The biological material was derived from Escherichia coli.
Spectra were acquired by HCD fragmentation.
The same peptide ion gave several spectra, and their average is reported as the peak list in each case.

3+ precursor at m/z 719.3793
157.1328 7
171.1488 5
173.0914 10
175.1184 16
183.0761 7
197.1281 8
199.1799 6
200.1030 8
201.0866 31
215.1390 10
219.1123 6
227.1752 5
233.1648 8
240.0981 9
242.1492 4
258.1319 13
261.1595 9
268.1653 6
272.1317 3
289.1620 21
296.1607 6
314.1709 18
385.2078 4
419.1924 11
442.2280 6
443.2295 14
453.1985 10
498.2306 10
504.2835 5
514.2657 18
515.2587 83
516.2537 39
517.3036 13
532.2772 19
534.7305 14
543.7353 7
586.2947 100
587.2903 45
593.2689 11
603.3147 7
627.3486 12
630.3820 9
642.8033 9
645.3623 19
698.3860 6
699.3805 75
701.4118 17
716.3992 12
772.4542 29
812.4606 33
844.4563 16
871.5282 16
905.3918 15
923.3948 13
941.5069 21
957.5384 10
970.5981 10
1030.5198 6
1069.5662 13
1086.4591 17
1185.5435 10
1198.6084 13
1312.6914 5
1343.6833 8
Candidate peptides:
1. EAIFALAQ[Deamidated]IEQELIAPENR: low
2. EAIFALAQIEQ[Deamidated]ELIAPENR: low
Taxon: Escherichia coli
Explained peaks, assuming the first: 173.0914 [a(2)]; 175.1184 [y(1)]; 183.0761 [b(2)-H2O]; 199.1799 [int LI-CO]; 201.0866 [b(2)]; 219.1123 [int FA]; 227.1752 [int LI]; 233.1648 [int IF-CO]; 258.1319 [y(4)^2]; 261.1595 [int IF]; 289.1620 [y(2)]; 296.1607 [b(3)-H2O]; 314.1709 [b(3)]; 385.2078 [int ALAQ[Deamidated]]; 443.2295 [b(4)-H2O]; 498.2306 [y(4)-NH3]; 504.2835 [a(5)]; 514.2657 [b(5)-H2O]; 515.2587 [y(4)]; 516.2537 [y(4) M+1]; 532.2772 [b(5)]; 586.2947 [y(5)]; 587.2903 [y(5) M+1]; 627.3486 [b(6)-H2O]; 645.3623 [b(6)]; 698.3860 [b(7)-H2O]; 699.3805 [y(6)]; 716.3992 [b(7)]; 812.4606 [y(7)]; 941.5069 [y(8)]; 1069.5662 [y(9)]; 1198.6084 [y(10)]